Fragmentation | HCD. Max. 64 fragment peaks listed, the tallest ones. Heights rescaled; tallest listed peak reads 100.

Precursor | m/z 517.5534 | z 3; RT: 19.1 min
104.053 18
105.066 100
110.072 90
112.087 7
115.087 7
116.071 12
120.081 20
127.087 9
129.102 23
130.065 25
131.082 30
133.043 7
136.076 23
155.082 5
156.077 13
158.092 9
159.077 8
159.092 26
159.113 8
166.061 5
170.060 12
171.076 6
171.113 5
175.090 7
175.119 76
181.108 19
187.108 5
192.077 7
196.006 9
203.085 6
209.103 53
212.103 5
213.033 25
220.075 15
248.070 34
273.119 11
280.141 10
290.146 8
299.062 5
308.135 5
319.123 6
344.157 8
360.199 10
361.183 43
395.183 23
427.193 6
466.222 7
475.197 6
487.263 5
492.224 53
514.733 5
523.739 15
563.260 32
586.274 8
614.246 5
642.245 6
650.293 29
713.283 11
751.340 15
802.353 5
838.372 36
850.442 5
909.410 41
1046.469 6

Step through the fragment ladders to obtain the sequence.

The neutral mass is 1549.638 Da for the 3+ precursor at m/z 517.5534.

Beginning at water plus a proton (19.018), read the y ions from the C-terminus:
y1 175.119: +156.101 = R
y2 290.146: +115.027 = D
y3 361.183: +71.037 = A
y4 492.224: +131.041 = M
y5 563.260: +71.036 = A
y6 650.293: +87.033 = S
y7 751.340: +101.047 = T
y8 838.372: +87.032 = S
y9 909.410: +71.038 = A
y10 1046.469: +137.059 = H
Going from the last y ion to the whole peptide (MH+): 504.18 = a gap, left open

b-ion series, N-terminus onward, starting at 1.007 (a proton):
b2 248.070: +247.063 = a gap that fits C(+57.02) + S (order open)
b ion 642.245: +394.175 = a gap, left open
b ion 713.283: +71.038 = A

Across the two ladders, b 248.070 to the complement of y 1046.469: 257.11 = a gap that fits A + W, or E + Q (order open)

Putting the steps together: <247.063><257.11>HASTSAMADR. This is not a full sequence.

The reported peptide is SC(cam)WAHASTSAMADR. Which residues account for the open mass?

247.063 = SC(cam) (calculated 247.063)
257.11 = WA (calculated 257.116)
The whole peptide comes to 1549.640 Da, against 1549.638 measured.

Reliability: 99%
Identified fragments: 104.05 is imm. M | 110.07 is imm. H | 112.09 is imm. R-NH3 | 131.08 is int. AS-CO | 133.04 is imm. C(cam) | 158.09 is y(1)-NH3 | 159.08 is int. AS | 159.09 is imm. W | 175.09 is int. AM-CO | 175.12 is y(1) | 181.11 is int. AH-CO | 203.09 is int. AM | 209.10 is int. AH | 220.08 is a(2) | 248.07 is b(2) | 273.12 is y(2)-NH3 | 280.14 is int. AHA | 290.15 is y(2) | 344.16 is y(3)-NH3 | 361.18 is y(3) | 395.18 is int. WAH | 466.22 is int. WAHA | 475.20 is y(4)-NH3 | 492.22 is y(4) | 514.73 is y(10)-H2O^2 | 523.74 is y(10)^2 | 563.26 is y(5) | 614.25 is a(5) | 642.25 is b(5) | 650.29 is y(6) | 713.28 is b(6) | 751.34 is y(7) | 838.37 is y(8) | 909.41 is y(9) | 1046.47 is y(10)